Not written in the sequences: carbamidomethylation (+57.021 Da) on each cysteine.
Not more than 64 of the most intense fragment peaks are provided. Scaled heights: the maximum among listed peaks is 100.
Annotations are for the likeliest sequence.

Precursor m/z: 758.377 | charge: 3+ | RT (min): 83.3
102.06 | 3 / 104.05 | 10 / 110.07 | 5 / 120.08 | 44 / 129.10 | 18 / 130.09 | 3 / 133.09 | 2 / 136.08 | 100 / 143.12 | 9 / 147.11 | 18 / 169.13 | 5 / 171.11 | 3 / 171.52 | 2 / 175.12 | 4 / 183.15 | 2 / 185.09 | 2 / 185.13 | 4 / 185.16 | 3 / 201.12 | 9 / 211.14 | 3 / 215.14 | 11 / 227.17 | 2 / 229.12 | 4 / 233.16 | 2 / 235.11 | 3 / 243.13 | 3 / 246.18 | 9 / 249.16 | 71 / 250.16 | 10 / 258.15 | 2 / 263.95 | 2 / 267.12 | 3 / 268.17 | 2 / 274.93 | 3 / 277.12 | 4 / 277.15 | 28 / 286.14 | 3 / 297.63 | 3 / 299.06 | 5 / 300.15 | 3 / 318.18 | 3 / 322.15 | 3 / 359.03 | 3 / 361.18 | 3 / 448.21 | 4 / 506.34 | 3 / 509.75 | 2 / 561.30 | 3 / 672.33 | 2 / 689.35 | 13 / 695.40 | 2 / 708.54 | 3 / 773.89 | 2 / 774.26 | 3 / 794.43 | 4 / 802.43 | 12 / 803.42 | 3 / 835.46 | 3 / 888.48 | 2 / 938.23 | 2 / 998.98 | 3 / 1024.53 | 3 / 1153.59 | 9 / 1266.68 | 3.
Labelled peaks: 147.11: y1 | 246.18: y2 | 506.34: y4 | 1153.59: y9 | 1266.68: y10 | 794.43: y13++ | 998.98: y16++ | 277.15: b2 | 129.10: y1-H2O | 130.09: y1-NH3 | 249.16: a2 | 185.09: internal PS | 215.14: internal IE-CO | 243.13: internal IE | 322.15: internal PSH | 102.06: Imm-E | 104.05: Imm-M | 110.07: Imm-H | 120.08: Imm-F | 136.08: Imm-Y
Rank 1: YLMYDPSHIEEFIEFLVK (0.90)
Elemental formula: C109H157N21O30S
Intensity explained: 68%
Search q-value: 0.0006
Neutral mass: 2272.109 Da
Stretches of unproven order: Y1-L2, M3-D5, P6-H8, E10-E14, F15-L16

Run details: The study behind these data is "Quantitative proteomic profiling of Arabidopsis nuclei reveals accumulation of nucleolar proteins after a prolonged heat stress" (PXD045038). The sample under study is from Arabidopsis thaliana. Conditions of this sample: strain: Col-0; material: seedling nuclei; time: 15-day-old seedlings; medium: MS medium with 1% sucrose; extract: nuclear protein extract. Cleaved with trypsin. Spectra were acquired on Q Exactive Plus.